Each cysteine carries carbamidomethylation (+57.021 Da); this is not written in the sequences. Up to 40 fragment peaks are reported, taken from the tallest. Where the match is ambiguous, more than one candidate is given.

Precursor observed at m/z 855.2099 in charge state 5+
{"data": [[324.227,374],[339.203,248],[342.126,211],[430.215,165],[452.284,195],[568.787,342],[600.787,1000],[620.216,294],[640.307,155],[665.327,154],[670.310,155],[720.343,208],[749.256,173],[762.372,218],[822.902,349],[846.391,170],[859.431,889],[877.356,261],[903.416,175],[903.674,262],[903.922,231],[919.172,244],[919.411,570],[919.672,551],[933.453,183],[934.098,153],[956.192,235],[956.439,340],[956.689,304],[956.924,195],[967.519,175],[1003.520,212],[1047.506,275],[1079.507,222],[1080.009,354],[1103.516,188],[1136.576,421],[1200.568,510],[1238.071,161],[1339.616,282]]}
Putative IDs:
  GAPIIFPDEYDEKPNDANKPLIM[+15.9949]DDEKPPM[+15.9949]PPPEYTR	60%
  another sequence or form	40%
Observed mass: 4271.013 Da
Peak assignments: y5 665.327 | y6 762.372 | y7 859.431 | y7(2+) 430.215 | y9 1103.516 | y10 1200.568 | y10(2+) 600.787 | y18(2+) 1079.507 | b4 339.203 | b5 452.284 | y10-CH4SO 1136.576 | y10-CH4SO(2+) 568.787 | y12-H2O(2+) 720.343 | y18-CH4SO(2+) 1047.506 | int. PII 324.227 | int. PDE 342.126 | int. PDEYD 620.216 | int. PNDANK 640.307 | int. PDEYDE 749.256 | y18(2+) 13C 1080.009

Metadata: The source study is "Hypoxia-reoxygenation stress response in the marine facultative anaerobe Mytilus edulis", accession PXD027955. Origin (species): Mytilus edulis. Sample conditions: material: digestive gland mitochondria; extract: phosphoprotein enrichment; treatment: hypoxia-reoxygenation (10 min anoxia, 15 min reoxygenation). Digestion: trypsin. Instrument of acquisition: Q Exactive.